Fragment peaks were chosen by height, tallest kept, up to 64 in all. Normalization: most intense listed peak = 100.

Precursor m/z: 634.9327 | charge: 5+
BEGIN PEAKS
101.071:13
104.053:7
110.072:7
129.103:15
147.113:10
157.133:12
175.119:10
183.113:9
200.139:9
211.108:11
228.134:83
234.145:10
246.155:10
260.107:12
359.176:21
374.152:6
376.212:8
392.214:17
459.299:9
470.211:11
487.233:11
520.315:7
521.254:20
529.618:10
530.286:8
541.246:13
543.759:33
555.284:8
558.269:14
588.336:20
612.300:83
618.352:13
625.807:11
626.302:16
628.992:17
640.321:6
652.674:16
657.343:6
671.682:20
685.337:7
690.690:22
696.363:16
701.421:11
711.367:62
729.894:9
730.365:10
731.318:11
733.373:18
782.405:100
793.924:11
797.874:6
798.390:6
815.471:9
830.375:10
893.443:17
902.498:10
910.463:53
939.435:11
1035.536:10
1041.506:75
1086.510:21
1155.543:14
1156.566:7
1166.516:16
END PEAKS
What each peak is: y1 +K 147.113, y5 588.336, y6 +I 701.421, y7 +N 815.471, y8 +S 902.498, b12(2+) 729.894, b13(2+) +Q 793.924, b13(3+) 529.618, b17(3+) 628.992, b18(3+) +A 652.674, b19(3+) +G 671.682, b20(2+) +G 1035.536, b20(3+) 690.690, b21(3+) +Q 733.373, y1-H2O 129.103, y2-H2O 200.139, immonium Q 101.071, immonium M 104.053, immonium H 110.072
Rank 1: RFIQPHAQVMIHQPSGGAGGQASNIEIQAK (confidence 0.90)
PTMs: none
Formula: C137H220N44O41S
Explained intensity: 21%

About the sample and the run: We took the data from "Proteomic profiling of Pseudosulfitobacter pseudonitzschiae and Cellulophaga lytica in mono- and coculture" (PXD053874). Species listed for the study: Cellulophaga lytica and Pseudosulfitobacter pseudonitzschiae. Conditions of this sample: material: cells from agar colonies; medium: RMAR agar (1.2% agar). Enzyme used for proteolysis: trypsin. MS/MS on Orbitrap Exploris 480, fragmentation by HCD.